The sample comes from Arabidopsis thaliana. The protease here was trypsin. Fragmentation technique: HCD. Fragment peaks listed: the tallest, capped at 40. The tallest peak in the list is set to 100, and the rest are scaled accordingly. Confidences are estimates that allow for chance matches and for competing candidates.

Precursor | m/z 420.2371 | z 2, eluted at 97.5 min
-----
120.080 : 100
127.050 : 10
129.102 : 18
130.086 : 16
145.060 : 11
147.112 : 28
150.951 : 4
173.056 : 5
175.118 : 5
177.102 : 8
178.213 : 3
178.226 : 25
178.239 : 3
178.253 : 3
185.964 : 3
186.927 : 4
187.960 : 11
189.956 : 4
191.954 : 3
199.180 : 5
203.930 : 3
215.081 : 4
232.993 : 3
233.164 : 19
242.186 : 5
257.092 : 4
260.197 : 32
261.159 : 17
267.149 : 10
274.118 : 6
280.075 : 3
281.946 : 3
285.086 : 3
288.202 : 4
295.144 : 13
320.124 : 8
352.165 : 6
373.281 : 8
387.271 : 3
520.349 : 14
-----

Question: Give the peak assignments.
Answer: 120.080 is immonium F, 129.102 is y1-H2O, 130.086 is y1-NH3, 145.060 is a2, 147.112 is y1, 173.056 is b2, 233.164 is int(FI-CO), 242.186 is y2-H2O, 260.197 is y2, 261.159 is int(FI), 267.149 is int(FF-CO), 295.144 is int(FF), 320.124 is b3, 352.165 is int(GFF), 373.281 is y3, 520.349 is y4

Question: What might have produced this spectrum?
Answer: DGFFILK
Probability correct: 99%

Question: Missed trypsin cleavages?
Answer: No missed sites.

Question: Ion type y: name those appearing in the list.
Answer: y1, y2, y3 and y4.

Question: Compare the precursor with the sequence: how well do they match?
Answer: m/z (calc) = 420.2367; error = +0.9 ppm.

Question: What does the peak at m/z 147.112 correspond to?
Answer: The annotation at m/z 147.112 is y1, which stands for the last residue (K), charge 1+.